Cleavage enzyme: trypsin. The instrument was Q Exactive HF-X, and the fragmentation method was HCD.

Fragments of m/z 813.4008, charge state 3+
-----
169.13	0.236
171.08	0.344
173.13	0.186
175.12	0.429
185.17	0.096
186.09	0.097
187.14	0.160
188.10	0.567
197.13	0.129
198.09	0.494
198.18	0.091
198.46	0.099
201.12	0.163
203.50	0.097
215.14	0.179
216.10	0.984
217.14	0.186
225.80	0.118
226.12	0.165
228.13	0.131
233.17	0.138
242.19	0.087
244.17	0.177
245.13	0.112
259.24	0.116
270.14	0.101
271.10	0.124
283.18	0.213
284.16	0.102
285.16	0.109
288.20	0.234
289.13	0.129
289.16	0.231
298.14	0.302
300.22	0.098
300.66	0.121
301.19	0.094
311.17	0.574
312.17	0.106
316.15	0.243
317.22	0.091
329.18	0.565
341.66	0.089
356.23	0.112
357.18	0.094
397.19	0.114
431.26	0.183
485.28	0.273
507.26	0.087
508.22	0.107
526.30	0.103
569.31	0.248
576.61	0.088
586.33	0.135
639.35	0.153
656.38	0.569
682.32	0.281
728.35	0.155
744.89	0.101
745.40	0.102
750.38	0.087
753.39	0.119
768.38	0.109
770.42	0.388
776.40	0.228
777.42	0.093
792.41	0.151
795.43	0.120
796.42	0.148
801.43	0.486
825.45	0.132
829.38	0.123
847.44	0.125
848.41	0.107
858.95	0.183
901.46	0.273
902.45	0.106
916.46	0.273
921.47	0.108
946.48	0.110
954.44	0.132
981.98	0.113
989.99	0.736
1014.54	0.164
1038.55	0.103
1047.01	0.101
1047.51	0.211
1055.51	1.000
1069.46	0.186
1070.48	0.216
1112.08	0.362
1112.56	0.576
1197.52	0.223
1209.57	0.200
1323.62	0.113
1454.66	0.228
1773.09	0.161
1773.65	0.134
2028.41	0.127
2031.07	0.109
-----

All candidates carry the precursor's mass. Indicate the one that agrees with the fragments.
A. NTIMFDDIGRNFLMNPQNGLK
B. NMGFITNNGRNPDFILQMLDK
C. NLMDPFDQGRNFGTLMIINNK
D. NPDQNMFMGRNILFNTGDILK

Candidate A. Matched b and y ions: 14 for A, 1 for B, 3 for C and 1 for D.

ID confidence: 99%
Explained peaks: 188.10 = a2; 198.09 = b2-H2O; 216.10 = b2; 242.19 = y2-H2O; 285.16 = internal-NGL; 301.19 = a3; 311.17 = b3-H2O; 317.22 = y3; 329.18 = b3; 397.19 = internal-PQNG; 431.26 = y4; 639.35 = y6-NH3; 656.38 = y6; 744.89 = y13(2+); 745.40 = y13(2+) isotope; 753.39 = y7-NH3; 770.42 = y7; 801.43 = y14(2+); 858.95 = y15(2+); 901.46 = y8; 916.46 = y16(2+); 989.99 = y17(2+); 1014.54 = y9; 1047.01 = y18-NH3(2+); 1047.51 = y18-NH3(2+) isotope; 1055.51 = y18(2+)